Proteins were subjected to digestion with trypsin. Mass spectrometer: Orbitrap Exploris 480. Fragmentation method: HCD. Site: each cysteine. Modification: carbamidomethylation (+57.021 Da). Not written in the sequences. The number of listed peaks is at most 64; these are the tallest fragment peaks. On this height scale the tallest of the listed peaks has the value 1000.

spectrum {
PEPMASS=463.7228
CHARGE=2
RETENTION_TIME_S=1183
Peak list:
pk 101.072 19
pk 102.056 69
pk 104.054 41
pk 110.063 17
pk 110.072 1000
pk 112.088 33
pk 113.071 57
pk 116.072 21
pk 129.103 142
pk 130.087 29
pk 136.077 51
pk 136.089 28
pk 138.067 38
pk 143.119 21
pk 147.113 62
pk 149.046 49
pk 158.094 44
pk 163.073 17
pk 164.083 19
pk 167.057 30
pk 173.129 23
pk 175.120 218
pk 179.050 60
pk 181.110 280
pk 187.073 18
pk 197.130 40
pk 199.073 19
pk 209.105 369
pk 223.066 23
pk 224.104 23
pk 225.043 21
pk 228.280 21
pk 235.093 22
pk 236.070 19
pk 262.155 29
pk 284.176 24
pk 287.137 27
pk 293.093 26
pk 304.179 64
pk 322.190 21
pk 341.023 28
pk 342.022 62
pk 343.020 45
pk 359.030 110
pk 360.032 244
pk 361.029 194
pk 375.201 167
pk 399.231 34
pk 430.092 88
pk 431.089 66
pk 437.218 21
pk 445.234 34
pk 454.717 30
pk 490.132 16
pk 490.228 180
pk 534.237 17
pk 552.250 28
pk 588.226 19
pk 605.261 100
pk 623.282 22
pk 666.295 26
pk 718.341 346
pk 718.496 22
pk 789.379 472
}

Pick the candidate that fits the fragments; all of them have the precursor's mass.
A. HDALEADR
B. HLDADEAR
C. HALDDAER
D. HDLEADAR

Candidate C. Matching the b and y ions to the spectrum gives 4 for A, 6 for B, 11 for C and 2 for D.

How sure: confident, 99%
Fragment annotation: 110.072 -> H immonium; 789.379 -> y(7); 209.105 -> b(2); 718.341 -> y(6); 181.110 -> a(2); 175.120 -> y(1); 490.228 -> y(4); 375.201 -> y(3); 605.261 -> y(5); 102.056 -> E immonium; 304.179 -> b(3)-H2O; 158.094 -> y(1)-NH3; 112.088 -> R-NH3 immonium; 454.717 -> precursor-H2O^2+; 552.250 -> b(5); 287.137 -> y(2)-NH3; 623.282 -> b(6); 322.190 -> b(3); 437.218 -> b(4); 588.226 -> y(5)-NH3; 187.073 -> int DA; 534.237 -> b(5)-H2O